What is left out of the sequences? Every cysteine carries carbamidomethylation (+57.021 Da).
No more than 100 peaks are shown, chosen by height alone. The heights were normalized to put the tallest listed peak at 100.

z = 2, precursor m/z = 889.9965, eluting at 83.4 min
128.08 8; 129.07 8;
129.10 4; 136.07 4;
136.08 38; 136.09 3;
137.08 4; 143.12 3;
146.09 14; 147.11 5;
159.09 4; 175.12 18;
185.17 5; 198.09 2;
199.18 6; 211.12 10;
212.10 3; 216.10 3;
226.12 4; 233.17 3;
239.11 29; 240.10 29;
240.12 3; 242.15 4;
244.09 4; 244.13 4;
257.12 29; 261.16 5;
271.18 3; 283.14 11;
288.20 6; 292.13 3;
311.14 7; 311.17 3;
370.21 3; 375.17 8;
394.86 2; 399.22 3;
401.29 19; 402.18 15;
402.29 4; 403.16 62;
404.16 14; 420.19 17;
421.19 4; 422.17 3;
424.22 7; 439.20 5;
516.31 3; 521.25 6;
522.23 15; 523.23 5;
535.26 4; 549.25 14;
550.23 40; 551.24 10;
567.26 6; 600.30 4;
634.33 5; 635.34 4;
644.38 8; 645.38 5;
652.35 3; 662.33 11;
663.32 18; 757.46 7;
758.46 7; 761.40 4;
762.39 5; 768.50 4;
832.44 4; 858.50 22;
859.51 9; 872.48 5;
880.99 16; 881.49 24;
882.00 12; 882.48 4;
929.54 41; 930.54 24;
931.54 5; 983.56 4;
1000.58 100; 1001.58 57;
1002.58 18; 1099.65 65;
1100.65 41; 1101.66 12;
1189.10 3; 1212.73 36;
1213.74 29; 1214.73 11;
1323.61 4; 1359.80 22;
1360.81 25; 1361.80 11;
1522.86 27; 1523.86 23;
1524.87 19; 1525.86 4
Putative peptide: QQYFLVAATLQDIIR (secure, 99%)
Backbone bonds with an ion: 13 of 14
Observed mass: 1777.978 Da
Peak assignments: 1000.58 [y9], 1099.65 [y10], 403.16 [b3-NH3], 1001.58 [y9+i], 1100.65 [y10+i], 929.54 [y8], 550.23 [b4-NH3], 136.08 [Imm-Y], 1212.73 [y11], 1213.74 [y11+i], 240.10 [b2-NH3], 257.12 [b2], 239.11 [b2-H2O], 1522.86 [y13], 1360.81 [y12+i], 881.49 [precursor-NH3^2], 930.54 [y8+i], 1523.86 [y13+i], 1359.80 [y12], 858.50 [y7], 1524.87 [y13+2i], 401.29 [y3], 175.12 [y1], 1002.58 [y9+2i], 663.32 [b5-NH3], 420.19 [b3], 880.99 [precursor-H2O^2], 402.18 [b3-H2O], 549.25 [b4-H2O], 404.16 [b3-NH3+i], 1101.66 [y10+2i], 882.00 [precursor-NH3^2+i], 1361.80 [y12+2i], 662.33 [b5-H2O], 283.14 [internal-YF-CO], 551.24 [b4-NH3+i], 859.51 [y7+i], 644.38 [y5], 311.14 [internal-YF], 757.46 [y6], 424.22 [internal-YFL], 288.20 [y2], 567.26 [b4], 645.38 [y5+i], 261.16 [internal-FL], 931.54 [y8+2i], 439.20 [internal-QYF], 1525.86 [y13+3i], 244.13 [internal-AAT], 421.19 [b3+i], 244.09 [internal-QD], 402.29 [y3+i], 832.44 [b7-H2O], 242.15 [internal-LQ], 137.08 [Imm-Y+i], 983.56 [y9-NH3], 761.40 [b6-H2O], 226.12 [internal-AAT-H2O], 271.18 [y2-NH3], 240.12 [b2-H2O+i], 516.31 [y4], 233.17 [internal-FL-CO], 216.10 [internal-QD-CO], 292.13 [internal-QY]

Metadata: The digest was prepared with trypsin. The peptide ions were fragmented by HCD.